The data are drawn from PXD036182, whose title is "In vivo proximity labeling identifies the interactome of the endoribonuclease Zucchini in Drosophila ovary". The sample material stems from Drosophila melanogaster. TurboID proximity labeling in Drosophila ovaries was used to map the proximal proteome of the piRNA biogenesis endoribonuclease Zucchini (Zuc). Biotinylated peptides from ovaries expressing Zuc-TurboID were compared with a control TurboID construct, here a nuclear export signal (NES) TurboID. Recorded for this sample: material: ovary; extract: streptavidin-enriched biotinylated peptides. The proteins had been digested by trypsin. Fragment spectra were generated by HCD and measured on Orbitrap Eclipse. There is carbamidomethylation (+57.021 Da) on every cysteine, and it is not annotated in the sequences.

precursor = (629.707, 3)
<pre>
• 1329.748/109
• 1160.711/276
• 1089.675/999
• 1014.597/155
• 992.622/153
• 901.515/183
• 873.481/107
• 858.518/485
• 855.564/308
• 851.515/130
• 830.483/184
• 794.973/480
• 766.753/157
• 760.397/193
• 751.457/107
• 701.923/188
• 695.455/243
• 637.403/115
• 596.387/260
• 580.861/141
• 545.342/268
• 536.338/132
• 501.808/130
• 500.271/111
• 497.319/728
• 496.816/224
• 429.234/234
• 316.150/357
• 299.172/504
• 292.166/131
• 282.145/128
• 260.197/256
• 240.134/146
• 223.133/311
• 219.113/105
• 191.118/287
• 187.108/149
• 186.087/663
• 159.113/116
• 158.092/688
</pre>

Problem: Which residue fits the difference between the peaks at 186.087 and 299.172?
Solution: Spacing 113.085 -> leucine or isoleucine (L/I), residue mass 113.084.

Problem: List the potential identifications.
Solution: NAISVEIAPHGLLQAILK, probability 0.99

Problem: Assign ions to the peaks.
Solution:
260.197	y2
855.564	y8
992.622	y9
496.816	y9²⁺
1089.675	y10
545.342	y10²⁺
1160.711	y11
580.861	y11²⁺
637.403	y12²⁺
701.923	y13²⁺
751.457	y14²⁺
794.973	y15²⁺
851.515	y16²⁺
186.087	b2
299.172	b3
282.145	b3-NH3
158.092	a2
159.113	internal SV-CO
187.108	internal SV
316.150	internal SVE
429.234	internal ISVE
Likely also present: FACFERTVELLYKYVVPKPR, 4+, precursor 629.59. Ions: b2 219.113, y4 497.319, y5 596.387, y6 695.455, y7 858.518